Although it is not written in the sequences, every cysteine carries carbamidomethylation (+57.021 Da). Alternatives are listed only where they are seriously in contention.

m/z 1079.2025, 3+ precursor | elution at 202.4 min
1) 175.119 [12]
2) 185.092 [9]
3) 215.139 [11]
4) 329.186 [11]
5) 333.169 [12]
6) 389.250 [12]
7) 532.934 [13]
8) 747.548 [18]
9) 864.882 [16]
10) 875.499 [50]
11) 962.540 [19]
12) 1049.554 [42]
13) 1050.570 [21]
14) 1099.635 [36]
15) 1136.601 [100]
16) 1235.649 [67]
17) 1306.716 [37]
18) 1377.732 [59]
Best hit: M(+15.99)KEGQNDIYYITGESIAAVSSSPFLETLR
Match confidence: 0.90
PTMs: oxidation on M1
Share of listed intensity explained: 80%
Bonds covered: 9 of 28
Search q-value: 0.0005
Annotated peaks: 175.119 y1, 389.250 y3, 875.499 y7, 962.540 y8, 1049.554 y9, 1136.601 y10, 1235.649 y11, 1306.716 y12, 1377.732 y13, 864.882 b15-NH3++, 185.092 internal SP, 215.139 internal IT

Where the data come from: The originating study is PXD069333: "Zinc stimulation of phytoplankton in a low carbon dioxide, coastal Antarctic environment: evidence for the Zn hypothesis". Shipboard incubation experiments with natural coastal Antarctic phytoplankton communities tested whether zinc, iron and vitamin B12 limit growth. Seawater was amended with iron, zinc, B12, combinations, or the iron chelator desferrioxamine B, and the biomass was analysed by metaproteomics to detect zinc and iron stress proteins. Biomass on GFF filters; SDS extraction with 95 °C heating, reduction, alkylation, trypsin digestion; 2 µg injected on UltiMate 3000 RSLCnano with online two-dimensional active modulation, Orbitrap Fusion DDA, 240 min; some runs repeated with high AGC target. The peptides result from digestion with trypsin. Instrument for these spectra: Orbitrap Fusion.